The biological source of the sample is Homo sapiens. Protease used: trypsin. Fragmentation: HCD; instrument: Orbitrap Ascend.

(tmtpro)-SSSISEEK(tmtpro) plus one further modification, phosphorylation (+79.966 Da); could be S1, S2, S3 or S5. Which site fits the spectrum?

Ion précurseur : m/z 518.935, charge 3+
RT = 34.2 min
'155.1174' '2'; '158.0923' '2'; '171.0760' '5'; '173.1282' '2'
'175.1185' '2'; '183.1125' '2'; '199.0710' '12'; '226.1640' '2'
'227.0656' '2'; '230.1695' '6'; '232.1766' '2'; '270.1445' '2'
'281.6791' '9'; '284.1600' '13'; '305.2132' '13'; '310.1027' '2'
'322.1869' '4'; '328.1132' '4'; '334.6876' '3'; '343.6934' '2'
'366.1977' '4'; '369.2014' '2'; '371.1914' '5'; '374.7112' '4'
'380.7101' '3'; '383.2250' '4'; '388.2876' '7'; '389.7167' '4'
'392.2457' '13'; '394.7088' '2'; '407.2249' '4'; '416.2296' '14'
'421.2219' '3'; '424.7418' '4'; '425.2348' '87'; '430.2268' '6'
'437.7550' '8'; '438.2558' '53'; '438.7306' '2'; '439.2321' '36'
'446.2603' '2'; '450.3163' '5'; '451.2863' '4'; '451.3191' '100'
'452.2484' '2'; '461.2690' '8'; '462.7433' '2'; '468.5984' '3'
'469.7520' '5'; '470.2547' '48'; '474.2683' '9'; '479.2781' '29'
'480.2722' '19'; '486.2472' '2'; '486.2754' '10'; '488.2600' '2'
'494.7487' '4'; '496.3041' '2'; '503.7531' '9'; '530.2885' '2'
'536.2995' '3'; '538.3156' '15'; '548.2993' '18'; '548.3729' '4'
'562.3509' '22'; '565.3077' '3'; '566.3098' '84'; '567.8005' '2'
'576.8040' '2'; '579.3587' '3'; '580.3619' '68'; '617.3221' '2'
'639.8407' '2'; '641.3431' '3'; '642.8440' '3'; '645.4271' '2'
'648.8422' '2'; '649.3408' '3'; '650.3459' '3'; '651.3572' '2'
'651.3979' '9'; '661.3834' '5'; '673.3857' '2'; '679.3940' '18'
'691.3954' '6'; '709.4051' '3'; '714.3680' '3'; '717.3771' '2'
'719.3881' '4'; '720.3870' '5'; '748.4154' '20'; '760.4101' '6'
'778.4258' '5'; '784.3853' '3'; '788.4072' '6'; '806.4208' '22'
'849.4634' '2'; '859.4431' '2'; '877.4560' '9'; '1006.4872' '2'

The modification is placed on S5, which gives (tmtpro)-SSSIS(ph)EEK(tmtpro). The ions b3 at 566.3098 and b4 at 679.3940 fit S5 and not S3. S5 accounts for b2 at 479.2781, b3 at 566.3098 and b4 at 679.3940, which S2 cannot do. S5, not S1, is consistent with b2 at 479.2781, b3 at 566.3098 and b4 at 679.3940.

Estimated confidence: high
Matched peaks: 226.16 [y1^2]; 281.68 [y2-H2O^2]; 305.21 [cleaved tag]; 389.72 [y4-H3PO4^2]; 392.25 [b1]; 446.26 [y5-H3PO4^2]; 451.29 [a2]; 451.32 [y1]; 461.27 [b2-H2O]; 479.28 [b2]; 486.28 [p-H3PO4^3]; 538.32 [a3]; 548.30 [b3-H2O]; 562.35 [y2-H2O]; 566.31 [b3]; 580.36 [y2]; 651.40 [a4]; 661.38 [b4-H2O]; 679.39 [b4]; 691.40 [y3-H2O]; 709.41 [y3]; 748.42 [b5-H3PO4]; 778.43 [y4-H3PO4]; 877.46 [b6-H3PO4]